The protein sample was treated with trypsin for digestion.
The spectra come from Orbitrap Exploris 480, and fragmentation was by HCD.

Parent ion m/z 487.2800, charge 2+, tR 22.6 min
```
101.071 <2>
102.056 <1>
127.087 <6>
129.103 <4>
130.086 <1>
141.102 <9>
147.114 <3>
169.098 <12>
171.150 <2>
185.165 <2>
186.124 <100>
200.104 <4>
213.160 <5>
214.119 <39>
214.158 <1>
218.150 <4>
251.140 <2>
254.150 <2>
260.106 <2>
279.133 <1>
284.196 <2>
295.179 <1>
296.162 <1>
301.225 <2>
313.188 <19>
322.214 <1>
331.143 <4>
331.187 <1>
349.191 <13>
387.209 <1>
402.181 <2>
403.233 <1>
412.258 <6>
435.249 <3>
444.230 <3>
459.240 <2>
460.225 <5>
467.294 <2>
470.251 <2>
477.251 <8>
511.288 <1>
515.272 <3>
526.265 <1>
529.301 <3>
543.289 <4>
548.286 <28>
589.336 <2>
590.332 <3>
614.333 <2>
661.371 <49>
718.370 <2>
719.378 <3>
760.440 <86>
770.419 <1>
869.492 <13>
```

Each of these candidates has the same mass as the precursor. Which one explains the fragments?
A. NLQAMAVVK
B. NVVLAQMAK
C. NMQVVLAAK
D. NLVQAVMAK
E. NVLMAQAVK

B - NVVLAQMAK. b and y ions matched to peaks: 1 for A, 10 for B, 2 for C, 3 for D and 3 for E.

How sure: firm, 99%
What each peak is: 101.071 -> Imm-Q, 129.103 -> y1-H2O, 130.086 -> y1-NH3, 147.114 -> y1, 185.165 -> int VL-CO, 186.124 -> a2, 200.104 -> int AQ, 213.160 -> int VL, 214.119 -> b2, 218.150 -> y2, 260.106 -> int QM, 284.196 -> int VLA, 295.179 -> b3-H2O, 296.162 -> b3-NH3, 313.188 -> b3, 331.143 -> int AQM, 331.187 -> y6++, 349.191 -> y3, 402.181 -> int AQMA, 412.258 -> int VLAQ, 444.230 -> int LAQM, 459.240 -> y4-H2O, 460.225 -> y4-NH3, 477.251 -> y4, 548.286 -> y5, 661.371 -> y6, 760.440 -> y7